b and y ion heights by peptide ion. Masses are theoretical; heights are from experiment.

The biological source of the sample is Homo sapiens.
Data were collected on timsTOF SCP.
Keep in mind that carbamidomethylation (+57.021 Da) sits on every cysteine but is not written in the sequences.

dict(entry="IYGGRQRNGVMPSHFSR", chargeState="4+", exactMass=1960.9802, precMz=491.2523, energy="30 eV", mz=[262.151, 273.643, 277.155, 365.685, 409.219, 473.254, 501.765, 546.278, 547.299, 551.299, 616.819, 633.310, 644.322, 708.352, 708.862, 730.363, 861.404, 945.501, 1017.493], i=[0.67, 0.67, 0.50, 0.73, 0.76, 1.00, 0.45, 0.84, 0.36, 0.75, 0.56, 0.43, 0.54, 0.32, 0.56, 0.54, 0.18, 0.36, 0.17], assignment=["y2", "y4²⁺", "b2", "y6²⁺", "y3", "b8²⁺", "b9²⁺", "y4", "b5", "b10²⁺", "b11²⁺", "y5", "y11²⁺", "y12²⁺", "b13²⁺", "y6", "y7", "b8", "y9"])

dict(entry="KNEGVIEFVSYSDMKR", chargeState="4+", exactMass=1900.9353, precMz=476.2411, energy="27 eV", mz=[303.214, 372.188, 400.192, 429.209, 434.254, 443.708, 493.242, 528.278, 549.281, 566.776, 633.822, 636.313, 641.362, 770.404, 799.377, 800.372, 886.409, 887.427, 985.477], i=[0.14, 0.40, 0.70, 0.52, 0.53, 1.00, 0.61, 0.54, 0.39, 0.29, 0.57, 0.65, 0.28, 0.07, 0.07, 0.30, 0.66, 0.61, 0.33], assignment=["y2", "b3", "y6²⁺", "b4", "y3", "y7²⁺", "y8²⁺", "b5", "y4", "y9²⁺", "b11²⁺", "y5", "b6", "b7", "y6", "b14²⁺", "y7", "y15²⁺", "y8"])

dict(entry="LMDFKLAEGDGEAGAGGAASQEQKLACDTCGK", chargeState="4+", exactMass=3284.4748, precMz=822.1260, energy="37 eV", mz=[245.132, 360.159, 364.165, 370.639, 465.213, 503.257, 507.227, 526.747, 560.771, 580.240, 589.282, 590.776, 635.322, 653.803, 689.321, 717.832, 719.327, 740.270, 748.406, 762.843, 798.361, 810.372, 811.307, 819.443, 833.880, 862.391, 890.901, 924.391, 948.486, 954.931, 990.449, 1120.534], i=[0.61, 0.72, 0.44, 0.86, 0.12, 0.26, 0.30, 0.11, 0.75, 0.58, 0.47, 0.53, 0.25, 1.00, 0.84, 0.81, 0.55, 0.25, 0.73, 0.50, 0.25, 0.90, 0.56, 0.33, 0.48, 0.98, 0.58, 0.82, 0.20, 0.81, 0.86, 0.58], assignment=["b2", "b3", "y3", "y6²⁺", "y4", "b9²⁺", "b4", "y9²⁺", "b10²⁺", "y5", "b11²⁺", "y10²⁺", "b5", "b12²⁺", "b13²⁺", "b14²⁺", "y12²⁺", "y6", "b6", "y13²⁺", "y14²⁺", "b17²⁺", "y7", "b7", "y15²⁺", "y16²⁺", "y17²⁺", "y8", "b8", "y19²⁺", "y20²⁺", "b10"])

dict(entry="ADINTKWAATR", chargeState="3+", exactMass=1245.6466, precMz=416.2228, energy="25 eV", mz=[276.167, 347.204, 366.711, 417.235, 418.241, 474.257, 486.251, 530.799, 588.312, 604.320, 732.415, 833.463, 947.506], i=[0.33, 0.28, 0.39, 0.51, 0.64, 0.53, 0.38, 0.38, 0.70, 1.00, 0.49, 0.15, 0.11], assignment=["y2", "y3", "y6²⁺", "y7²⁺", "y4", "y8²⁺", "b9²⁺", "y9²⁺", "y10²⁺", "y5", "y6", "y7", "y8"])

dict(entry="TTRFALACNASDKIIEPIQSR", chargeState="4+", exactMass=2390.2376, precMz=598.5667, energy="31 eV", mz=[262.151, 289.158, 300.677, 345.700, 359.204, 390.210, 478.282, 503.294, 506.272, 553.774, 577.309, 599.843, 600.346, 643.359, 678.878, 690.393, 718.851, 729.389, 735.899, 761.430, 775.393, 815.914, 831.935, 842.473, 851.433, 896.457, 921.461, 955.557, 1035.504, 1198.679, 1308.600], i=[0.12, 0.30, 0.35, 0.42, 0.49, 0.32, 0.26, 0.47, 0.32, 0.11, 0.21, 0.13, 0.47, 0.43, 0.42, 0.37, 0.27, 1.00, 0.21, 0.21, 0.27, 0.24, 0.43, 0.16, 0.27, 0.36, 0.17, 0.26, 0.20, 0.05, 0.05], assignment=["y2", "b5²⁺", "y5²⁺", "b6²⁺", "b3", "y3", "y8²⁺", "y4", "b4", "b10²⁺", "b5", "y10²⁺", "y5", "y11²⁺", "y12²⁺", "b6", "b13²⁺", "y6", "y13²⁺", "b7", "b14²⁺", "y14²⁺", "b15²⁺", "y7", "y15²⁺", "b16²⁺", "b8", "y8", "b9", "y10", "b12"])